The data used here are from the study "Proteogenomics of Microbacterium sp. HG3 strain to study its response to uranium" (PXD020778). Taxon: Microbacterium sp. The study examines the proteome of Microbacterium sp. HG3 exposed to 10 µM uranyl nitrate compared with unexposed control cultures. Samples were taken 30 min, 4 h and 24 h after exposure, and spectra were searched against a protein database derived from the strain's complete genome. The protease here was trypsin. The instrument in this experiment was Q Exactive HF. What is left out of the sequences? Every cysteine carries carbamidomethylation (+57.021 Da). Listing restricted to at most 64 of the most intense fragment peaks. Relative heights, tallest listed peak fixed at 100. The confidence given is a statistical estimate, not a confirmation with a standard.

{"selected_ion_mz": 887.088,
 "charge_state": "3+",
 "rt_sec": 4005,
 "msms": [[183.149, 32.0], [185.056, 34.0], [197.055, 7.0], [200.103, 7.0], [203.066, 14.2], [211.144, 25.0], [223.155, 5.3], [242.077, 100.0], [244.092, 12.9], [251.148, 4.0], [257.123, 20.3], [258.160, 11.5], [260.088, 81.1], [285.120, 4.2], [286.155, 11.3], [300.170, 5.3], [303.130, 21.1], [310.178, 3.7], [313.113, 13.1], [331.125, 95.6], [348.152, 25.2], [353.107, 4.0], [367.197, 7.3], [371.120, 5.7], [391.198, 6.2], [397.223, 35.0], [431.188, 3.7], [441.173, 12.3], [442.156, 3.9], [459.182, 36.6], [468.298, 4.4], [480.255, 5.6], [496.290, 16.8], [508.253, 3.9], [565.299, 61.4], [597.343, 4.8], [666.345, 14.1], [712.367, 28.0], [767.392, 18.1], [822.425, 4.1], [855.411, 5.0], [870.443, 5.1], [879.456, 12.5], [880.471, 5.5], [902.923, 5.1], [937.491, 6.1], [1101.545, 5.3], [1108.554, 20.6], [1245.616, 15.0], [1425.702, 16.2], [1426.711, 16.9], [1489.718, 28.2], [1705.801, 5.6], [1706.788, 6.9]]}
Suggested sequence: DSGAQPLWVTDPM[Oxidation]HGNGITTPTGYK
Chance of being right: 0.99
Alternatives: n/a
Calculated monoisotopic mass: 2658.2384 Da; Bonds covered: 16 of 24; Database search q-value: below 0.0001; Neutral mass: 2658.242 Da; Residues whose order the peaks leave open: D1-S2, P6-W8, T10-D11, P12-M13, G15-N16, P21-T22, Y24-K25
Peak labels:
m/z 183.149: PL-CO internal
m/z 185.056: b2-H2O
m/z 200.103: AQ internal
m/z 203.066: b2
m/z 211.144: PL internal
m/z 242.077: b3-H2O
m/z 257.123: GAQ internal
m/z 258.160: WV-CO internal
m/z 260.088: b3
m/z 286.155: WV internal
m/z 300.170: LW internal
m/z 303.130: a4
m/z 310.178: y2
m/z 313.113: b4-H2O
m/z 331.125: b4
m/z 367.197: y3
m/z 397.223: PLW internal
m/z 431.188: a5
m/z 441.173: b5-H2O
m/z 442.156: b5-NH3
m/z 459.182: b5
m/z 496.290: PLWV internal
m/z 565.299: y5
m/z 597.343: PLWVT internal
m/z 666.345: y6
m/z 712.367: PLWVTD internal
m/z 767.392: y7
m/z 855.411: b8
m/z 880.471: y8
m/z 902.923: y17++
m/z 937.491: y9
m/z 1108.554: y11
m/z 1245.616: y12
m/z 1425.702: y14-CH4SO
m/z 1426.711: y14-CH4SO isotope
m/z 1489.718: y14
m/z 1705.801: y16